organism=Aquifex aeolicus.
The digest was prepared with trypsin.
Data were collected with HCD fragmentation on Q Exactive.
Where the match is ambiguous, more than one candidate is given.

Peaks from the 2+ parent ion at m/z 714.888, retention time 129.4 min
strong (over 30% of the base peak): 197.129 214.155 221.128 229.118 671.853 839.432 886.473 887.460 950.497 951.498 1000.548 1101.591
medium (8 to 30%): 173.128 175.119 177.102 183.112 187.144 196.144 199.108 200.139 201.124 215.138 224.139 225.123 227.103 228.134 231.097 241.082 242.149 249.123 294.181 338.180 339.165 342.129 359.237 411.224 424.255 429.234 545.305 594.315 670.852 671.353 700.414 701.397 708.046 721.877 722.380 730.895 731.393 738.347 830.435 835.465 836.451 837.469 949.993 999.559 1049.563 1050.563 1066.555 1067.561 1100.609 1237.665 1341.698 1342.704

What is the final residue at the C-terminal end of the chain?
The residue is arginine (R).

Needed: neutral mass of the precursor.
That works out to 1427.761 Da: (m/z − 1.00728) × 2.

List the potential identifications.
{"IDVTLGEGVAN[Deamidated]ALR": "fairly confident, 95%"}

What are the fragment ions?
ion	m/z
y1	175.119
a2	201.124
int GVA	228.134
b2	229.118
y3	359.237
b4-H2O	411.224
b4	429.234
y5	545.305
y7	701.397
y8	830.435
y9	887.460
y10	1000.548
y11	1101.591

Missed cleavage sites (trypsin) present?
Count: 0.

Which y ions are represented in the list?
y1, y3, y5, y7, y8, y9, y10 and y11.

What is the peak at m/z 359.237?
For m/z 359.237, the assignment is y3: the last 3 residues (ALR), charge 1+.